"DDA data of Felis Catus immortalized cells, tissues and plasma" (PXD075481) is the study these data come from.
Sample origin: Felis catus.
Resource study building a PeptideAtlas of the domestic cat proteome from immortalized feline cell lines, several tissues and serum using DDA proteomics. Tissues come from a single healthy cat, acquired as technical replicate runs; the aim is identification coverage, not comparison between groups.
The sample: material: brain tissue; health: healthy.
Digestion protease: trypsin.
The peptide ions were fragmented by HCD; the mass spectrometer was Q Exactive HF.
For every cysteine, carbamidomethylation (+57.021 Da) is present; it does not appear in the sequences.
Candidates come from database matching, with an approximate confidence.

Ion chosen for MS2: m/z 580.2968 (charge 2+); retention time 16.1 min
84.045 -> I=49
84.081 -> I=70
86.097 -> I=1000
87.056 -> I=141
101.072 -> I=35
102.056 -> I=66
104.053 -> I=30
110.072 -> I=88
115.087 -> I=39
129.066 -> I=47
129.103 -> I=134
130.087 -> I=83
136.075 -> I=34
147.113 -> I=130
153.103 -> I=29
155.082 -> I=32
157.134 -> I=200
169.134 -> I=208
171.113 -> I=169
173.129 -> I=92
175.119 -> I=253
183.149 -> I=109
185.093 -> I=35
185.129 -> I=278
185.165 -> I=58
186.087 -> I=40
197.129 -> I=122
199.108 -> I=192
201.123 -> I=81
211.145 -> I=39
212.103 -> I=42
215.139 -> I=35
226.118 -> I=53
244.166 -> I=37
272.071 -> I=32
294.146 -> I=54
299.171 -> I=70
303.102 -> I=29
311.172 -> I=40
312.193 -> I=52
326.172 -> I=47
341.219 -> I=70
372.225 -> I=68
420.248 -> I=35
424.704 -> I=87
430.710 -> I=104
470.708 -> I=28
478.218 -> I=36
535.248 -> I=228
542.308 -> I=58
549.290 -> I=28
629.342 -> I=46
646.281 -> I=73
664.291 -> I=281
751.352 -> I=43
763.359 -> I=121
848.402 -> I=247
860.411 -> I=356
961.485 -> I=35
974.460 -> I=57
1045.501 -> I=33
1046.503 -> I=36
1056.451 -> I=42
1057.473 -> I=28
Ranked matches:
1) TPLPSDESSVK, 95%
Mods: none
Precursor mass error: +1.9 ppm
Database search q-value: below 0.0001
Order taken from the database: T1-P2, S5-D6, S8-V10
Explained peaks: 86.097 [imm L/I], 848.402 [y8], 199.108 [b2], 171.113 [a2], 129.103 [y1-H2O], 147.113 [y1], 424.704 [y8 2+], 130.087 [y1-NH3], 84.081 [imm K-NH3], 102.056 [imm E], 312.193 [b3], 84.045 [imm E-H2O], 751.352 [y7], 961.485 [y9], 420.248 [y4], 549.290 [y5]